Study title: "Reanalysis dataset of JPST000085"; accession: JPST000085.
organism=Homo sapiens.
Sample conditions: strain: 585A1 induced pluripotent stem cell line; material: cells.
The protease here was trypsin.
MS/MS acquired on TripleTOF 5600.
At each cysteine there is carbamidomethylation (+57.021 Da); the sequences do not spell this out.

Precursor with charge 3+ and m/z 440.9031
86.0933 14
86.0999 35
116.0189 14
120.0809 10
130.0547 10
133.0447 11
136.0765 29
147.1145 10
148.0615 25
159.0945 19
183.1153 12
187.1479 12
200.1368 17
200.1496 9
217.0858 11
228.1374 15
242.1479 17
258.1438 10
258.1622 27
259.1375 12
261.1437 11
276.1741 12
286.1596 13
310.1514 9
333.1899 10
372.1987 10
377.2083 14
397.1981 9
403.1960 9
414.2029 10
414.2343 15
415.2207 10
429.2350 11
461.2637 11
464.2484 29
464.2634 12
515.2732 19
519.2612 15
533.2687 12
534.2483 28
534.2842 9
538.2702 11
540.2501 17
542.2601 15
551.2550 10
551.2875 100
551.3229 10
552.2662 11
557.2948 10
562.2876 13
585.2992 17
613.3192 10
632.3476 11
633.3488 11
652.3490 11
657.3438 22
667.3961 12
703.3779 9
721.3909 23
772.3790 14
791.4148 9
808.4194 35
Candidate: NLWVSGLSSTTR (0.99)
Modified residues: none
Theoretical neutral mass: 1319.6834 Da
Intensity explained: 44%
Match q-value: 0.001
Protein match: Scaffold attachment factor B2 (SAFB2, Q14151)
Stretches of unproven order: N1-L2, W3-V4, T11-R12
Explained peaks: immonium L/I = 86.0999 | immonium W = 159.0945 | a2 = 200.1368 | b2 = 228.1374 | y2-18 = 258.1622 | y2-17 = 259.1375 | y2 = 276.1741 | y3 = 377.2083 | b3-17 = 397.1981 | y4 = 464.2484 | y5-18 = 533.2687 | y5-17 = 534.2483 | y10-18^2+ = 538.2702 | y5 = 551.2875 | b6 = 657.3438 | y7-18 = 703.3779 | y7 = 721.3909 | y8 = 808.4194